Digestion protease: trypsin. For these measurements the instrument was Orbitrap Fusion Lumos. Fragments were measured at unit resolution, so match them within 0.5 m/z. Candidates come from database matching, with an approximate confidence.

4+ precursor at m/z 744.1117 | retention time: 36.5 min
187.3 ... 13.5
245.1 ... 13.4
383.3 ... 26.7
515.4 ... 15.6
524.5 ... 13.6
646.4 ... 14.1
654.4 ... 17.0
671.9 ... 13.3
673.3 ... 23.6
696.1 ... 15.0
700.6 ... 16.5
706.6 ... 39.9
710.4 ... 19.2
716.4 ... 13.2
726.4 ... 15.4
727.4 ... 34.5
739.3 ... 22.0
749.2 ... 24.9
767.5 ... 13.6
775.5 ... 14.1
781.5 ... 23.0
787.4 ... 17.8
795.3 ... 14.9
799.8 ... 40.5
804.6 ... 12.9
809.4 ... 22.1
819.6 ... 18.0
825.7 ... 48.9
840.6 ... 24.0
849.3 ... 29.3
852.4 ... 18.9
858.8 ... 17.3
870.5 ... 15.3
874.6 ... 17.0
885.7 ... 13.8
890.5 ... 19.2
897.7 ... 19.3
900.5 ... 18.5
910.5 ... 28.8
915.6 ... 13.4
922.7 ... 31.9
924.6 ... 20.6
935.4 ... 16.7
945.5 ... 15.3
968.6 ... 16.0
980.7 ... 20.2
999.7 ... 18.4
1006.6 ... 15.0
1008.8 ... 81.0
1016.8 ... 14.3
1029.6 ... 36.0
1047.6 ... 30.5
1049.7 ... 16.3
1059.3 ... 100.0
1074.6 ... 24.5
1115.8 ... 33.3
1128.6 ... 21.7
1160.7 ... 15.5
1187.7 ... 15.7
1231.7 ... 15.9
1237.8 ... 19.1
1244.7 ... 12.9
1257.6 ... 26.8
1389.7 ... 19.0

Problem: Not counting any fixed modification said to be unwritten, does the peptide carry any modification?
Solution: The answer is no.

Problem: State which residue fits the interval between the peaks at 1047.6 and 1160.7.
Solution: The match is leucine or isoleucine (L/I): gap 113.1, residue mass 113.1.

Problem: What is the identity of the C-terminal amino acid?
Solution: Residue: arginine (R).

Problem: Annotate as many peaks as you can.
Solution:
y5	646.4
y6	809.4
y7	910.5
y8	1047.6
y8^2+	524.5
y9	1160.7
y10	1231.7
y13^2+	799.8
y14^2+	849.3
y15^2+	922.7
y17^2+	1008.8
y18^2+	1059.3
y18^3+	706.6
y19^2+	1115.8
y21^2+	1237.8
y21^3+	825.7
y22^3+	858.8
b2	187.3
b14^2+	739.3
y8-H2O	1029.6
y17-H2O^2+	999.7
b4-H2O	383.3

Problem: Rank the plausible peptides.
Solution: EGVDVDELTGDFVTHQAIHTYLTQER
Estimated probability: 0.99

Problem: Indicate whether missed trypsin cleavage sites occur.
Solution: There are none.

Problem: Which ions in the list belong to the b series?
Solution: b2 and b14.

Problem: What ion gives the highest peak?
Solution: What appears at m/z 1059.3 is y18^2+, namely the last 18 residues (TGDFVTHQAIHTYLTQER), charge 2+.